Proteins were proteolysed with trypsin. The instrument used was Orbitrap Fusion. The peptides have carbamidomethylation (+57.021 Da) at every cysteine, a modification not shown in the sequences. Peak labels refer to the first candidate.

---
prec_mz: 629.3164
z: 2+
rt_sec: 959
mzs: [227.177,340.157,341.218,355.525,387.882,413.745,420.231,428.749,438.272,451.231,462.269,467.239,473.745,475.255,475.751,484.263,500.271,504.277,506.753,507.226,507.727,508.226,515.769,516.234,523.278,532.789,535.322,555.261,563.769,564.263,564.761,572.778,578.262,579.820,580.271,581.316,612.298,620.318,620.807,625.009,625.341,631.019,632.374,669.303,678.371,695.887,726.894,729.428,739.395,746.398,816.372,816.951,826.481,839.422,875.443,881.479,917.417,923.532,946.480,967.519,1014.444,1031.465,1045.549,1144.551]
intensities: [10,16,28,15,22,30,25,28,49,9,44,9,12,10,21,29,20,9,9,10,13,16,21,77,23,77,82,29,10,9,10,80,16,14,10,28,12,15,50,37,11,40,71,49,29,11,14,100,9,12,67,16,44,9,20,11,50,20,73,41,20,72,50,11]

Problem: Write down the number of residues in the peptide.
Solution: It contains 10 residues.

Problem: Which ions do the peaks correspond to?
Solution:
- y9(2+), 572.778
- y8(2+), 516.234
- y8, 1031.465
- y6, 816.372
- y7, 917.417
- parent-NH3(2+), 620.807
- y5, 669.303
- y4, 555.261
- b3, 341.218
- y8-NH3, 1014.444
- y8-NH3(2+) iso1, 508.226
- parent-H2O(2+), 620.318
- y8-NH3(2+), 507.727
- y9, 1144.551
- y8-H2O(2+), 507.226
- b2, 227.177
- y9-H2O(2+), 563.769
- y9-NH3(2+) iso1, 564.761
- y9-NH3(2+), 564.263

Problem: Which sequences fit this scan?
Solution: ILNTFNHENR
P(correct): 0.99

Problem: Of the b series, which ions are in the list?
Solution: b2 and b3.